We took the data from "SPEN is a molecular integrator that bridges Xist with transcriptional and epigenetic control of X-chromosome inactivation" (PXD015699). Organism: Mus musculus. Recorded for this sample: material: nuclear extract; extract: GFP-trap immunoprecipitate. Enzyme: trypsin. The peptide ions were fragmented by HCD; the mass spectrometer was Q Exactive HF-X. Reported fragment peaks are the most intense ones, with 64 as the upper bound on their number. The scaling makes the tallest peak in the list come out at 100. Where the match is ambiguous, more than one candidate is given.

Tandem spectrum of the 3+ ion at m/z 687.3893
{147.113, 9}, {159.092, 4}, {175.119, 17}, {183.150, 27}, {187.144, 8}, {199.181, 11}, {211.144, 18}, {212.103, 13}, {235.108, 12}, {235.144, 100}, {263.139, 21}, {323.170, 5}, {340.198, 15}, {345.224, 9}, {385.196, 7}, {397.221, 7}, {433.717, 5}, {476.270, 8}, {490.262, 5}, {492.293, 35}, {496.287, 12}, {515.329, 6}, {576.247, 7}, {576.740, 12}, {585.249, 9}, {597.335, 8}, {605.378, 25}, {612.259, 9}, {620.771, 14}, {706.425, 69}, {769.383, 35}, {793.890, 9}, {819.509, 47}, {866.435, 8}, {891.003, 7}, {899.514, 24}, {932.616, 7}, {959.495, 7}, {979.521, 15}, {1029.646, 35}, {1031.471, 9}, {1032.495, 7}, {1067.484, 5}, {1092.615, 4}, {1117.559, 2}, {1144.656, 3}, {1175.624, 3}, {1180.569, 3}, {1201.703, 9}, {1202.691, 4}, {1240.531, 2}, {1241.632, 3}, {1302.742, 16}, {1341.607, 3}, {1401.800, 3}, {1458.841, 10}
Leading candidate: YVPNKGVTGDPLLTLFVAR
Certainty: 99%
Other candidates: none
Modifications: none; Elemental formula: C96H154N24O26; Theoretical neutral mass: 2059.1466 Da; Intensity explained: 68%; Neutral mass: 2059.146 Da
Assignments: 175.12 [y1 +R] | 345.22 [y3 +VA] | 492.29 [y4 +F] | 605.38 [y5 +L] | 706.43 [y6 +T] | 819.51 [y7 +L] | 1029.65 [y9 +PL] | 515.33 [y9^2] | 1201.70 [y11 +GD] | 1302.74 [y12 +T] | 1401.80 [y13 +V] | 1458.84 [y14 +G] | 899.51 [y17^2 +PNK] | 263.14 [b2 +YV] | 891.00 [y17-NH3^2] | 235.14 [a2] | 183.15 [internal-PL-CO] | 211.14 [internal-PL] | 212.10 [internal-PN] | 340.20 [internal-PNK] | 397.22 [internal-PNKG] | 496.29 [internal-PNKGV] | 597.34 [internal-PNKGVT]